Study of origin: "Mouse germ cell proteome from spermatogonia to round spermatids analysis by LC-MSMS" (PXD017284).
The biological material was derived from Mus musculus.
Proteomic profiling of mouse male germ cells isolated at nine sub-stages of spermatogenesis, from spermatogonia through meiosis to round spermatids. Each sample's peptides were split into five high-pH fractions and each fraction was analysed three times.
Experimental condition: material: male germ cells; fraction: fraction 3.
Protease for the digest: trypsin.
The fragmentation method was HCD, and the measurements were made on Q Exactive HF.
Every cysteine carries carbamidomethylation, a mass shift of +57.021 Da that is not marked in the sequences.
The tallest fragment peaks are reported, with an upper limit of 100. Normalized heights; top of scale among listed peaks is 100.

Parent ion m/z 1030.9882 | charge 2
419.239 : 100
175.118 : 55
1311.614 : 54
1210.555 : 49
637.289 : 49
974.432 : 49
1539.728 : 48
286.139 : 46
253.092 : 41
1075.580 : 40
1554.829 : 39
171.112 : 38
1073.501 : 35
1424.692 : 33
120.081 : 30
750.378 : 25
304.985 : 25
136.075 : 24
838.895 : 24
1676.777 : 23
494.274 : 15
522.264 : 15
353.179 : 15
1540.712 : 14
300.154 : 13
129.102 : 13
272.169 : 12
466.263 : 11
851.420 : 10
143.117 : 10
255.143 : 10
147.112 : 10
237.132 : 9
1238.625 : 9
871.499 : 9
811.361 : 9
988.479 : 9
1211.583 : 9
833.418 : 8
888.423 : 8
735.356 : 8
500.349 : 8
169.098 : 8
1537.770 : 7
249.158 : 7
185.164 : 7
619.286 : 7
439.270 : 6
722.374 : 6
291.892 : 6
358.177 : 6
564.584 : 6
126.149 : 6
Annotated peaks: 175.118 is y1; 272.169 is y2; 419.239 is y3; 811.361 is y6; 974.432 is y7; 1073.501 is y8; 1210.555 is y9; 1311.614 is y10; 1424.692 is y11; 1539.728 is y12; 1676.777 is y13; 838.895 is y13++; 888.423 is y14++; 171.112 is b2; 286.139 is b3; 522.264 is b5; 637.289 is b6; 750.378 is b7; 851.420 is b8; 988.479 is b9; 255.143 is y2-NH3; 619.286 is b6-H2O; 833.418 is b8-H2O; 143.117 is a2; 237.132 is internal VH; 253.092 is internal HD; 120.081 is immonium F; 136.075 is immonium Y
Best candidate: GLDVHDITHVYNYDFPR
How sure: confident
Alternatives: none found
Modified residues: none
Share of listed intensity explained: 73%
Cleavages seen: 13 of 16
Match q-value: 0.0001
Species: Mus musculus
Measured neutral mass: 2059.962 Da
Stretches of unproven order: G1-L2, N12-D14